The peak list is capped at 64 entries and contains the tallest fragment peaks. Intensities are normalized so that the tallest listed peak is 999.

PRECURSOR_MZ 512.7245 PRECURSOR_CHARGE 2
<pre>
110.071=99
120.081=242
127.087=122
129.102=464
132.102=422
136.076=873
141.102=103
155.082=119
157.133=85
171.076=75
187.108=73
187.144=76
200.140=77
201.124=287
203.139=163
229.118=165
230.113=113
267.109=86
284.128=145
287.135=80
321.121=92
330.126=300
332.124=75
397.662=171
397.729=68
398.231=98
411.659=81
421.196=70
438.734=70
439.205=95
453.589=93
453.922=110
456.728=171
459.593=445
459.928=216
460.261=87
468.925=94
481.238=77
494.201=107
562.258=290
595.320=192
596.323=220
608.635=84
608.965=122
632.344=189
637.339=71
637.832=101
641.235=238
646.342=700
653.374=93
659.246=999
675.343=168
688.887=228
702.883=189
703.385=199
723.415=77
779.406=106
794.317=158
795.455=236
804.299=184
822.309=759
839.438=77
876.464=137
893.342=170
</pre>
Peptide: EHTSGM(+15.99)YAI, probability 98%
PTMs: oxidation on M6; Formula: C43H65N11O16S; Monoisotopic mass: 1023.4331 Da; Precursor error: +1.3 ppm; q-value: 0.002; Protein's organism: Homo sapiens; Observed mass: 1023.434 Da
Fragment annotation: y1 132.102, y2 203.139, b2 267.109, b6 659.246, b6²⁺ 330.126, b7 822.309, b7²⁺ 411.659, b8 893.342, b5-H2O 494.201, b6-H2O 641.235, b6-H2O²⁺ 321.121, b7-H2O 804.299, a7 794.317, Imm-H 110.071, Imm-Y 136.076

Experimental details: The sample under study is from Homo sapiens. Sample conditions: extract: HLA-I bound peptides (immunoprecipitation). The peptides went into the measurement without being digested by a protease. Fragmentation was carried out by HCD, with Orbitrap Fusion Lumos as the instrument.